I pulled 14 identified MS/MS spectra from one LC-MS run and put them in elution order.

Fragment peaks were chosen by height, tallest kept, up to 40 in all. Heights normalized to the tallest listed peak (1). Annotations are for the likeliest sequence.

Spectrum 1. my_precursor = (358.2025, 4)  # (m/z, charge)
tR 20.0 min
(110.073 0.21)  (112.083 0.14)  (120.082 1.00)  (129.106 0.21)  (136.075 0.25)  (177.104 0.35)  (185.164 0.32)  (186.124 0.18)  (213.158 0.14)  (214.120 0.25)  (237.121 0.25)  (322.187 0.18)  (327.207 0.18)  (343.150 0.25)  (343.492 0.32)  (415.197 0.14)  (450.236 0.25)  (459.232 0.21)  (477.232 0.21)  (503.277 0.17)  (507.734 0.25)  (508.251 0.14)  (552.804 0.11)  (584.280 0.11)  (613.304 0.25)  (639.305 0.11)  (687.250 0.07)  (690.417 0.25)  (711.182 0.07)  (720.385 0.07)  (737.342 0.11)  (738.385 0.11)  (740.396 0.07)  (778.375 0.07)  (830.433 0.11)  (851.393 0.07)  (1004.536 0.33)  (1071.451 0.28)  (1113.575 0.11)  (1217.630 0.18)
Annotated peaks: 110.07 is imm(H); 185.16 is a2; 213.16 is b2; 327.21 is b3; 459.23 is b9-NH3^2; 690.42 is y6; 740.40 is b7; 1004.54 is y9; 1217.63 is y11
Match: IVNVANEHGVHLK
Confidence: 85%

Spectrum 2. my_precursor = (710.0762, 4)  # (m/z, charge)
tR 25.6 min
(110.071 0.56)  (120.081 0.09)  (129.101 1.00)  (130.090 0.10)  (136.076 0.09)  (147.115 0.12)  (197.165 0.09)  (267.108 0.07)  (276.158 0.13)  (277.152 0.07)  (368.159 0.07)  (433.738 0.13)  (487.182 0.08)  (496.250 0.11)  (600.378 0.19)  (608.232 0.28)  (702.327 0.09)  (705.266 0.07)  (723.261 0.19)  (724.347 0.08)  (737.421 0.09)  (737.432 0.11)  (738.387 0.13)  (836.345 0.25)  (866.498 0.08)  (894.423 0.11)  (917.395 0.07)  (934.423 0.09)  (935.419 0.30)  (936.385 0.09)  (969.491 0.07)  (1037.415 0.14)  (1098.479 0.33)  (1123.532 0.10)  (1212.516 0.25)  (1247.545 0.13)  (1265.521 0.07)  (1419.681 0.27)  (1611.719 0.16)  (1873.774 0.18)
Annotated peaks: 110.07 is imm(H); 129.10 is y1-H2O; 136.08 is imm(Y); 147.12 is y1; 267.11 is internal HE; 276.16 is y2; 433.74 is b8^2; 600.38 is b6; 608.23 is y5; 723.26 is y6; 737.43 is b7; 836.35 is y7; 917.40 is y8-H2O; 935.42 is y8; 1098.48 is y9; 1212.52 is y10
Match: KIGTSIHEVGMGYDHNYVLDC(cam)GDEK
Confidence: 90%

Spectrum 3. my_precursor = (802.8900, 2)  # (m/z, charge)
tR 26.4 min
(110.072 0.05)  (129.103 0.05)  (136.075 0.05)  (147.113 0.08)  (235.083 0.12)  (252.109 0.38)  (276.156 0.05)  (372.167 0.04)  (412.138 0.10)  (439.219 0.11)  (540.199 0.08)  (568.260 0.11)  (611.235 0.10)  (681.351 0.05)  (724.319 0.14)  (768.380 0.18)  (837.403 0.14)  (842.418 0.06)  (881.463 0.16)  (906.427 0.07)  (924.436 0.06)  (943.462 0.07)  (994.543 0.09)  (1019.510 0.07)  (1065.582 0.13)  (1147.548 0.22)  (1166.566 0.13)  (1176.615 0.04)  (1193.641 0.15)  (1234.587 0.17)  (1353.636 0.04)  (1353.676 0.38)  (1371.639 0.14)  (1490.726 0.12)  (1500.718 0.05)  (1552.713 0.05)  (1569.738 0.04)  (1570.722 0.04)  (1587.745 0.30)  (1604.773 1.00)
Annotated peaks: 110.07 is imm(H); 129.10 is y1-H2O; 136.08 is imm(Y); 147.11 is y1; 235.08 is b2-NH3; 252.11 is b2; 276.16 is y2; 412.14 is b3; 439.22 is y3; 540.20 is b4; 568.26 is y4; 611.24 is b5; 681.35 is y5; 724.32 is b6; 768.38 is y6; 837.40 is b7; 881.46 is y7; 906.43 is b8-H2O; 924.44 is b8; 994.54 is y8; 1019.51 is b9-H2O; 1065.58 is y9; 1166.57 is b10; 1176.62 is y10-NH3; 1193.64 is y10; 1353.68 is y11; 1490.73 is y12; 1604.77 is precursor
Match: NHC(cam)QAILSIEYEK
Confidence: 99%

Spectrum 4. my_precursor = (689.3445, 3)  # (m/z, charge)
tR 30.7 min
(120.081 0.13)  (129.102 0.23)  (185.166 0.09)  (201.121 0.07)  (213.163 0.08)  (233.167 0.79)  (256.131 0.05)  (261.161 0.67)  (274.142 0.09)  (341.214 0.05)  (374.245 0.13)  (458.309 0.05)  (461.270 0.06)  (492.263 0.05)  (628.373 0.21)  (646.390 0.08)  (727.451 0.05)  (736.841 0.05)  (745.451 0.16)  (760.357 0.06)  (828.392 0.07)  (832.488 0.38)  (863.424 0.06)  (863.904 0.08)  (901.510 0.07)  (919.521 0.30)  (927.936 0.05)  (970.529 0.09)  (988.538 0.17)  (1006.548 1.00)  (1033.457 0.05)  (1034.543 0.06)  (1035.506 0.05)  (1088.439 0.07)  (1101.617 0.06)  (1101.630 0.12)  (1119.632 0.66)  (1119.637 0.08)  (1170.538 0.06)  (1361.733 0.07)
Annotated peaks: 185.17 is a2; 213.16 is b2; 341.21 is b3; 760.36 is y7; 863.42 is y16^2; 1033.46 is y9; 1170.54 is y10
Match: IVQAAIGGWHC(cam)LAVDDQGR
Confidence: 90%

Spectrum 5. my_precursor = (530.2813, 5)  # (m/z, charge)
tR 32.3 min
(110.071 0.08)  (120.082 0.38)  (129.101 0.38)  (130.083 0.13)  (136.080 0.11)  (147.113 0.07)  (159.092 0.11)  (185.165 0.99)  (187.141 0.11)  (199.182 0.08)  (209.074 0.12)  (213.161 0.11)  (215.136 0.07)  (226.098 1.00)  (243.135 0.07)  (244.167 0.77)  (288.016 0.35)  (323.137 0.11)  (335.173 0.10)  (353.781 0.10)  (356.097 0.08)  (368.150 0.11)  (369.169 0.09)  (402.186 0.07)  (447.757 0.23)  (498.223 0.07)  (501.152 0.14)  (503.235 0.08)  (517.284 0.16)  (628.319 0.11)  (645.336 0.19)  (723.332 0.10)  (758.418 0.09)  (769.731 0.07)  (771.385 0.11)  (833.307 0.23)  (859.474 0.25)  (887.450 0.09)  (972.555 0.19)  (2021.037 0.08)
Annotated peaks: 110.07 is imm(H); 120.08 is imm(F); 129.10 is y1-H2O; 147.11 is y1; 185.17 is a2; 213.16 is b2; 243.14 is internal IE; 244.17 is y2; 517.28 is y4; 628.32 is y5-NH3; 645.34 is y5; 758.42 is y6; 859.47 is y7; 972.56 is y8; 2021.04 is y16
Match: VIEGDLTEHYKDFKLTIQC(cam)IPK
Confidence: 90%

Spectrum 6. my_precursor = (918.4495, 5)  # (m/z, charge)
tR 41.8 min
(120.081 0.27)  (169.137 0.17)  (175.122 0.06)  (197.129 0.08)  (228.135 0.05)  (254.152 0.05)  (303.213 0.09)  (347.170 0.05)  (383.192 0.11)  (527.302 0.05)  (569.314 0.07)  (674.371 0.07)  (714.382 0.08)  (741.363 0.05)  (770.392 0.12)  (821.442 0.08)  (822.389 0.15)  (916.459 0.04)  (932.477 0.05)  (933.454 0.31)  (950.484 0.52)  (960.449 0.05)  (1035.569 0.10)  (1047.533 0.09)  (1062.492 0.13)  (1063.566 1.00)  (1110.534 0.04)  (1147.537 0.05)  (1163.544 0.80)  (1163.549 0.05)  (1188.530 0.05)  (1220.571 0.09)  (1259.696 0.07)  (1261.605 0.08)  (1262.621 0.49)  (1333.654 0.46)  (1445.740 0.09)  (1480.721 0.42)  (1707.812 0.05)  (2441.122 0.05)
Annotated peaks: 120.08 is imm(F); 175.12 is y1; 197.13 is internal PV; 228.14 is internal VQ; 254.15 is internal PVG; 303.21 is y2; 347.17 is internal QFA; 383.19 is internal PVGE; 527.30 is b5; 569.31 is y4; 674.37 is b6; 714.38 is b13-H2O^2; 770.39 is y6; 821.44 is b7; 932.48 is b8-H2O; 933.45 is y7; 950.48 is b8; 1035.57 is a9; 1047.53 is y18^2; 1062.49 is y8; 1063.57 is b9; 1110.53 is y29^3; 1163.54 is y9; 1220.57 is y21^2; 1259.70 is b11; 1262.62 is y10; 1333.65 is y11; 1445.74 is b13; 1480.72 is y12; 1707.81 is y14
Match: KPIGMFFELPVGEFTVNNKGC(cam)EDTGLVQFAVTEYSNHEKR
Confidence: 99%

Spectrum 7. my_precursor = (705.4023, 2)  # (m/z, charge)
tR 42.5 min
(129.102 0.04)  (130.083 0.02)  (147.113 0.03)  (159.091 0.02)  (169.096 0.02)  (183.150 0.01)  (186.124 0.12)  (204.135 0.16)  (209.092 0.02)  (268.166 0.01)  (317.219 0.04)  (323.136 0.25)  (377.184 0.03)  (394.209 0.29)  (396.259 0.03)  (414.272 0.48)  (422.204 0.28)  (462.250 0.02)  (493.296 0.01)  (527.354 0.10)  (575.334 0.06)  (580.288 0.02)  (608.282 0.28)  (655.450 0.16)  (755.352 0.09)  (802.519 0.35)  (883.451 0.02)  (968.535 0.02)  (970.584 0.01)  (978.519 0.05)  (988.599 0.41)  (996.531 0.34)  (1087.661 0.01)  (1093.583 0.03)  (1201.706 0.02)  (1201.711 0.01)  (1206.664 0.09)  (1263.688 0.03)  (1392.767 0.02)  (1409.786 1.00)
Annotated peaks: 129.10 is y1-H2O; 147.11 is y1; 159.09 is imm(W); 186.12 is y2-H2O; 204.14 is y2; 209.09 is b2; 268.17 is internal PLG; 317.22 is y3; 323.14 is b3; 394.21 is a4; 396.26 is y4-H2O; 414.27 is y4; 422.20 is b4; 462.25 is internal WFK; 527.35 is y5; 575.33 is internal WFKI; 580.29 is a5; 608.28 is b5; 655.45 is y6; 755.35 is b6; 802.52 is y7; 883.45 is b7; 968.54 is a8; 978.52 is b8-H2O; 988.60 is y8; 996.53 is b8; 1087.66 is y9; 1093.58 is b9; 1201.71 is y10; 1206.66 is b10; 1263.69 is b11; 1409.79 is precursor
Match: (pyro)-QPNVWFKIPLGK
Confidence: 99%

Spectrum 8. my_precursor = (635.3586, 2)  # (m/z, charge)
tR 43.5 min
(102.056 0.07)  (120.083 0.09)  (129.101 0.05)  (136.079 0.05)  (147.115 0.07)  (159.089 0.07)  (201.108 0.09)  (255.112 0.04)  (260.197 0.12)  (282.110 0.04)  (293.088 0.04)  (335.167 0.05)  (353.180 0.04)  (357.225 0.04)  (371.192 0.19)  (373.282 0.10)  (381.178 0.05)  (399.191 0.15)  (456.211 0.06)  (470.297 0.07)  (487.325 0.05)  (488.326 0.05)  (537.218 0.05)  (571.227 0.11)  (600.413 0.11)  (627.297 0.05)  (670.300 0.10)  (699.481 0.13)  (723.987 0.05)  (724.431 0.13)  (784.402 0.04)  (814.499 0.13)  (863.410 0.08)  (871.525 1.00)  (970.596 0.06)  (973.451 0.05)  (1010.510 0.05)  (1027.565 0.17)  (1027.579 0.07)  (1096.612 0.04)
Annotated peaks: 129.10 is y1-H2O; 147.12 is y1; 260.20 is y2; 282.11 is b3-H2O; 371.19 is a4; 373.28 is y3; 381.18 is b4-H2O; 399.19 is b4; 456.21 is b5; 470.30 is y4-NH3; 487.33 is y4; 571.23 is b6; 600.41 is y5; 670.30 is b7; 699.48 is y6; 814.50 is y7; 871.53 is y8; 970.60 is y9; 1010.51 is b10
Match: (pyro)-QSTVGDVINLLK
Confidence: 99%

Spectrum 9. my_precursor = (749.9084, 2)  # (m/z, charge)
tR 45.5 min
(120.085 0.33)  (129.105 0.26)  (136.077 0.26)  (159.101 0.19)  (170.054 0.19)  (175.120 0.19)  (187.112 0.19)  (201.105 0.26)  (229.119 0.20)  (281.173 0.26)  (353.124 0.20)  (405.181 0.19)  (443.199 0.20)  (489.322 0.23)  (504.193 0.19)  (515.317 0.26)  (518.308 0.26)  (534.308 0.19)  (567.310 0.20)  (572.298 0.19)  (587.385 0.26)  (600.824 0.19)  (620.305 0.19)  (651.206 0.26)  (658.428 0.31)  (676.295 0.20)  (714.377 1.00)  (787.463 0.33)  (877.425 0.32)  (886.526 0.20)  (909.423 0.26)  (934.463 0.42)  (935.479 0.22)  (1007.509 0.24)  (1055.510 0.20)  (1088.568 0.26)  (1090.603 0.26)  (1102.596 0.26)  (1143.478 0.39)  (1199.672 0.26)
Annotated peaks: 175.12 is y1; 229.12 is b2; 518.31 is y4; 1102.60 is y9; 1199.67 is y10
Match: IDAPLDAVWPFVR
Confidence: 90%

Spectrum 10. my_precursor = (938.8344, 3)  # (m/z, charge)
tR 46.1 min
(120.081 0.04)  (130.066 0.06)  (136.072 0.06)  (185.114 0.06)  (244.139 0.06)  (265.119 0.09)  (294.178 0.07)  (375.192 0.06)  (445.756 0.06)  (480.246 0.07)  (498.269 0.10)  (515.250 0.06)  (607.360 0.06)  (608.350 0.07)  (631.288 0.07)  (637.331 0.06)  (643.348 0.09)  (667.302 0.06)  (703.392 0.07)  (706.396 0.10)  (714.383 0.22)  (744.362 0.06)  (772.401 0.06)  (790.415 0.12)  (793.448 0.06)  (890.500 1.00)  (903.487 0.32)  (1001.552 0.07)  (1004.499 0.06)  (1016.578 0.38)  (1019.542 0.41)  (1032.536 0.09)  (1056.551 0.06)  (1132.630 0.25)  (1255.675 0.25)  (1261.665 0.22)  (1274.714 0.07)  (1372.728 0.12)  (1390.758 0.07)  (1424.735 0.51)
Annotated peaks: 120.08 is imm(F); 294.18 is y2; 445.76 is y8^2; 643.35 is b6; 772.40 is b7-H2O; 790.42 is b7; 793.45 is y7; 890.50 is y8; 903.49 is b8; 1016.58 is b9; 1019.54 is y9; 1132.63 is y10; 1261.67 is y11; 1372.73 is b13-H2O; 1390.76 is b13; 1424.74 is y12
Match: SIDKAQFLISTSVYELEPSVVDVFK
Confidence: 90%

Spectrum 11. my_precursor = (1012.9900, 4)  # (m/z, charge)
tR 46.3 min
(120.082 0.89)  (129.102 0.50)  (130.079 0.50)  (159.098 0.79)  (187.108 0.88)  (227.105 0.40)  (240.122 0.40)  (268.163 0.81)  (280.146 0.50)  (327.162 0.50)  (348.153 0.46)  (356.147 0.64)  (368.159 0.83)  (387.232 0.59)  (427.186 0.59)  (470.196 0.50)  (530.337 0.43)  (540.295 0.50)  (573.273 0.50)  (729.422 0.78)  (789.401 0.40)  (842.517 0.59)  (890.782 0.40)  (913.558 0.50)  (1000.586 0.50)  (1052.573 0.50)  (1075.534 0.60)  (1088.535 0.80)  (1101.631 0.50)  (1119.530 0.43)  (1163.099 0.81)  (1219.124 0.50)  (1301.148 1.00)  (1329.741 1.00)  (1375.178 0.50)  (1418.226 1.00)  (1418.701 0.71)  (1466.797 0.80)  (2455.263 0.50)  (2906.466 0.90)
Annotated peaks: 120.08 is imm(F); 129.10 is y1-H2O; 187.11 is b2; 227.11 is internal PE; 268.16 is b3-H2O; 356.15 is internal PEE; 427.19 is internal PEEA; 530.34 is y5; 729.42 is y7; 842.52 is y8; 913.56 is y9; 1000.59 is y10; 1101.63 is y11; 1163.10 is y22^2; 1219.12 is y23-NH3^2; 1301.15 is y24^2; 1329.74 is y13; 1418.23 is y26^2; 1466.80 is y14; 2906.47 is y27
Match: VSVSATENPEEASFFESYEAAHSLHDLTSAIAQNLGVK
Confidence: 90%

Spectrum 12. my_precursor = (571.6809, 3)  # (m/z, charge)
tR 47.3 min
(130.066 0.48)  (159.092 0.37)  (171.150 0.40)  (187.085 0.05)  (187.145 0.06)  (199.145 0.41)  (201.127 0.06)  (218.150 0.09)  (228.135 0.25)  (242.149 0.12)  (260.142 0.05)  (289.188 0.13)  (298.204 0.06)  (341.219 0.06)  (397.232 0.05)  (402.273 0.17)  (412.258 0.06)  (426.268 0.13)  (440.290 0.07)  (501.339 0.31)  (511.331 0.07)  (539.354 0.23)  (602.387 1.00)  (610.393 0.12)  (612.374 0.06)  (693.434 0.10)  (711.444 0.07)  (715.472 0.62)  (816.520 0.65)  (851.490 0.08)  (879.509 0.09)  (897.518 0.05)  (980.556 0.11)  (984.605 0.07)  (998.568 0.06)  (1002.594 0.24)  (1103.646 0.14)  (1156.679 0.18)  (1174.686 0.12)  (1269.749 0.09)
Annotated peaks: 159.09 is imm(W); 171.15 is a2; 199.15 is b2; 218.15 is y2; 228.14 is internal VQ; 242.15 is internal QI; 289.19 is y3; 341.22 is internal VQI; 402.27 is y4; 412.26 is internal VQIA; 426.27 is b4; 440.29 is internal VVQI; 501.34 is y5; 539.35 is b5; 602.39 is y6; 610.39 is b6; 693.43 is b7-H2O; 711.44 is b7; 715.47 is y7; 816.52 is y8; 879.51 is b8-H2O; 897.52 is b8; 980.56 is b9-H2O; 998.57 is b9; 1002.59 is y9; 1103.65 is y10; 1156.68 is y11-H2O; 1174.69 is y11; 1269.75 is y12-H2O
Match: VVVQIATWTLTVIAAK
Confidence: 99%

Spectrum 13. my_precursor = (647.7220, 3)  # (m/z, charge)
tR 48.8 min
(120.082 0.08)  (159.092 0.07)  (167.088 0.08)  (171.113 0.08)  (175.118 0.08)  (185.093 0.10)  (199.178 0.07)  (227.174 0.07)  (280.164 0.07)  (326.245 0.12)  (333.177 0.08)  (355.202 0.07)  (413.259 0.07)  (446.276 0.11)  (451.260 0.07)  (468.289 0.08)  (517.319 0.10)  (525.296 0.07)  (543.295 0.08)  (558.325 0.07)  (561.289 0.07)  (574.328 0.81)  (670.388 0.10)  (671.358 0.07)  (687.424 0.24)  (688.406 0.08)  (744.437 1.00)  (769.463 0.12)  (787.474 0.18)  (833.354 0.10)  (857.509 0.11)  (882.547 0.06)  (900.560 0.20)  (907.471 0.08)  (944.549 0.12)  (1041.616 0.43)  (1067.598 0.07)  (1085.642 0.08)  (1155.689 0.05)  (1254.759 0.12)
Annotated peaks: 120.08 is imm(F); 171.11 is internal IG; 175.12 is y1; 185.09 is internal PS; 199.18 is a2; 227.17 is b2; 326.25 is b3; 355.20 is internal PSIG; 446.28 is y4; 517.32 is y5; 574.33 is y6; 670.39 is b6-H2O; 687.42 is y7; 688.41 is b6; 744.44 is y8; 769.46 is b7-H2O; 787.47 is b7; 857.51 is y9; 882.55 is b8-H2O; 900.56 is b8; 944.55 is y10; 1041.62 is y11; 1067.60 is b10-NH3; 1254.76 is b12
Match: ILVFQSVLPSIGIGALSAR
Confidence: 99%

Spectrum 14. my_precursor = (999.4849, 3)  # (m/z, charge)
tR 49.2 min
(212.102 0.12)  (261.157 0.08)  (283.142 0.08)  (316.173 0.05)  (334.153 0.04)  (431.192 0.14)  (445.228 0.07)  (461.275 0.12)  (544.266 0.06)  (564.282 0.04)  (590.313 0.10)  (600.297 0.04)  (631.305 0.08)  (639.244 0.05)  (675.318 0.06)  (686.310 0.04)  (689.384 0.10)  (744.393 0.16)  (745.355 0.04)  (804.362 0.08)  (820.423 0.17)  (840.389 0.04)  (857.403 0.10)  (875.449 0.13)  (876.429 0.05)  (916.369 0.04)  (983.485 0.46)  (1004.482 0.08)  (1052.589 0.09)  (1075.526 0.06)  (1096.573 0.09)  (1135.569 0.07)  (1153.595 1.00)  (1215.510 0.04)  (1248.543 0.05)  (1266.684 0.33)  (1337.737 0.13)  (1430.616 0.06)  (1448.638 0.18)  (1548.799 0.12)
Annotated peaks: 212.10 is internal NP; 261.16 is y2; 283.14 is internal PNA; 431.19 is internal PFAD; 461.28 is y4; 590.31 is y5; 631.31 is b6; 675.32 is internal PFADLM; 689.38 is y6; 744.39 is b7; 820.42 is y7; 875.45 is b8; 983.49 is y8; 1004.48 is b9; 1075.53 is b10; 1096.57 is y9; 1135.57 is y10-H2O; 1153.60 is y10; 1266.68 is y11; 1337.74 is y12; 1430.62 is b14-H2O; 1448.64 is b14; 1548.80 is y14
Match: LSPFADLMEAGDSNPNALGLYMVESLNK
Confidence: 99%

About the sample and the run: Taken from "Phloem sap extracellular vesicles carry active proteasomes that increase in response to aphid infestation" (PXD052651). Sample species: Cucumis melo var. momordica. Recorded for this sample: material: phloem sap extracellular vesicles. Enzymatic digestion was performed using trypsin. Data were collected on TripleTOF 5600.